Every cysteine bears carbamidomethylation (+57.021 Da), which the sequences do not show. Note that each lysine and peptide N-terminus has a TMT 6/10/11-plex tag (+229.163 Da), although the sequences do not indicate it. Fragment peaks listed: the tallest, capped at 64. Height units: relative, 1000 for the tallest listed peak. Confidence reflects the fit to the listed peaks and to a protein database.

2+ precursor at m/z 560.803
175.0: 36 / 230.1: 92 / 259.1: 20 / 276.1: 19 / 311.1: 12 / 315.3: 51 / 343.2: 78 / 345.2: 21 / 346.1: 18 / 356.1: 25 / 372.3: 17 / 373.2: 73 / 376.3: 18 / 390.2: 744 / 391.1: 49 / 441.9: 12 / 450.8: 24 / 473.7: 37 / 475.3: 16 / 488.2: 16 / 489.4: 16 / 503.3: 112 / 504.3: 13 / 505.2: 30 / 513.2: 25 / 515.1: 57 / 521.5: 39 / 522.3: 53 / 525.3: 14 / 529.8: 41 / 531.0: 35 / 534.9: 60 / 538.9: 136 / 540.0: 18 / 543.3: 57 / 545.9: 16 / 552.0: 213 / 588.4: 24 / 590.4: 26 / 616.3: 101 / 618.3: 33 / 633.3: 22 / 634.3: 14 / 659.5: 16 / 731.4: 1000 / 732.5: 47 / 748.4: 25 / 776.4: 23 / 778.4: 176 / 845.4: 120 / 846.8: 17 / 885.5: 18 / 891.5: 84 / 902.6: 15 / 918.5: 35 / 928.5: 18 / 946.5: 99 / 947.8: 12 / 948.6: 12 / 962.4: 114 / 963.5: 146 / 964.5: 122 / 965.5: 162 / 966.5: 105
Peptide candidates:
1) LCLDNTR [0.99]
PTMs: only the fixed ones | Theoretical neutral mass: 1119.5909 Da | Share of listed intensity explained: 63% | Cleavages seen: 6 of 6 | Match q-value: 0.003 | Protein: Serotransferrin (TF, P02787) | Species: Homo sapiens | Termini: one end was not made by the enzyme | Residues the ladder does not order: none
Peak annotations:
m/z 731.4: b4
m/z 390.2: y3
m/z 552.0: precursor-H2O++
m/z 778.4: y6
m/z 845.4: b5
m/z 503.3: b2
m/z 616.3: b3
m/z 946.5: b6
m/z 343.2: b1
m/z 373.2: y3-NH3
m/z 315.3: a1
m/z 391.1: y3 iso1
m/z 732.5: b4 iso1
m/z 175.0: y1
m/z 918.5: a6
m/z 618.3: y5
m/z 505.2: y4
m/z 588.4: a3
m/z 259.1: y2-NH3
m/z 276.1: y2
m/z 504.3: b2 iso1

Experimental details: In terms of species, the sample is from Homo sapiens. Exploratory study of the host proteome in bronchoalveolar lavage fluid supernatant from tuberculosis patients, comparing active pretreatment TB cases with clinically cured patients at the end of standard 6-month therapy (one of whom later relapsed). All ten patient samples were multiplexed in a single TMT 10-plex set and fractionated into 10 fractions before LC-MS. The sample: material: bronchoalveolar lavage fluid supernatant; mixed groups: active TB pretreatment and end of treatment in one TMT set; extract: albumin and IgG depleted, C18 StageTip fractionated peptides; fraction: fraction 3. Protein digestion was performed with trypsin. MS instrument: Orbitrap Fusion Lumos | fragmentation: CID. Fragment masses are of low resolution, good to about 0.5 m/z.